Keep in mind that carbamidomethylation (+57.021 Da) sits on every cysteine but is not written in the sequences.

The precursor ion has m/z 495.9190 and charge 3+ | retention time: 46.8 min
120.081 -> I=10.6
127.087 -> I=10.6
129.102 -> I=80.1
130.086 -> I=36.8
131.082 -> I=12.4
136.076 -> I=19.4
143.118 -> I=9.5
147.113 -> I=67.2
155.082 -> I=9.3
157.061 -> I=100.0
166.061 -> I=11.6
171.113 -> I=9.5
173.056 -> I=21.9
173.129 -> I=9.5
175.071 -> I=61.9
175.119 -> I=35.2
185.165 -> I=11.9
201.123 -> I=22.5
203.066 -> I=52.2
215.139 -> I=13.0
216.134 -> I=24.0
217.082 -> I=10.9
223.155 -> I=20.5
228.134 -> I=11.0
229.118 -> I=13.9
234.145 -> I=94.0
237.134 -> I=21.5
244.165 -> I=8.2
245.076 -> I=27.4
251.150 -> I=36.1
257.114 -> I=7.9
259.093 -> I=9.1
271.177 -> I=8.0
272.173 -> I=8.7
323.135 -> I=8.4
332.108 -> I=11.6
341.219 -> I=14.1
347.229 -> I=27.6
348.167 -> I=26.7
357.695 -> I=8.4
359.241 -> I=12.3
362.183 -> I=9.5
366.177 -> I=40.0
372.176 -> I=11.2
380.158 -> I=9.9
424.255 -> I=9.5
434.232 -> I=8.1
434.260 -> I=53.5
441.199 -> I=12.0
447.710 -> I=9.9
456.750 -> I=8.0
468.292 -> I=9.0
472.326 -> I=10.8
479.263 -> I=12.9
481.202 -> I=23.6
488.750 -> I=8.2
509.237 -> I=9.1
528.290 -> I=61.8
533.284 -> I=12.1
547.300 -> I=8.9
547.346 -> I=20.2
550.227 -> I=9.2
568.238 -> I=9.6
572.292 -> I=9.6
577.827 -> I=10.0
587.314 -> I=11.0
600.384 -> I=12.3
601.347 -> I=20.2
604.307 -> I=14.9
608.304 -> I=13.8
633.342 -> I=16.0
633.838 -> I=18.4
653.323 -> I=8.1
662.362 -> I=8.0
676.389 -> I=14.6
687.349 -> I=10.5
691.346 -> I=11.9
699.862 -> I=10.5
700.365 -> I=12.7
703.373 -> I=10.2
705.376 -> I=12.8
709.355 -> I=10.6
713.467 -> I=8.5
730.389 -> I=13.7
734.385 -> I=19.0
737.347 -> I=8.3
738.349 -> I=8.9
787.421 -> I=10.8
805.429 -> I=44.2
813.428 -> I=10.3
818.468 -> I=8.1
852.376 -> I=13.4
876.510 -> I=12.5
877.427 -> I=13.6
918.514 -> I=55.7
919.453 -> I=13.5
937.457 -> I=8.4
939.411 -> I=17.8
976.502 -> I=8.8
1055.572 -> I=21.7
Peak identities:
| m/z | ion |
|---|---|
| 147.113 | y1 +K |
| 234.145 | y2 +S |
| 347.229 | y3 +L |
| 434.260 | y4 +S |
| 547.346 | y5 +L |
| 676.389 | y6 +E |
| 805.429 | y7 +E |
| 918.514 | y8 +L |
| 1055.572 | y9 +H |
| 528.290 | y9(2+) |
| 577.827 | y10(2+) +V |
| 699.862 | y12(2+) +DE |
| 203.066 | b2 +SD |
| 332.108 | b3 +E |
| 568.238 | b5 +VH |
| 939.411 | b8 +LEE |
| 129.102 | y1-18 |
| 130.086 | y1-17 |
| 216.134 | y2-18 |
| 787.421 | y7-18 |
| 633.342 | y11-18(2+) |
| 633.838 | y11-17(2+) |
| 691.346 | y12-17(2+) |
| 550.227 | b5-18 |
| 175.071 | a2 |
| 348.167 | EVH-18 internal |
| 366.177 | EVH internal |
| 372.176 | LEE internal |
| 479.263 | EVHL internal |
| 481.202 | DEVH internal |
| 509.237 | HLEE internal |
| 700.365 | y12(2+) iso1 |
Proposed peptide: SDEVHLEELSLSK (prob. 99%)
Modified residues: none; Formula: C63H104N16O25; Intensity explained: 51%; Backbone bonds with an ion: 12 of 12; Taxon: Homo sapiens; Precursor neutral mass: 1484.735 Da; Residues whose order the peaks leave open: none

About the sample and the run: Taxonomy: Homo sapiens. MS/MS fragmentation: HCD.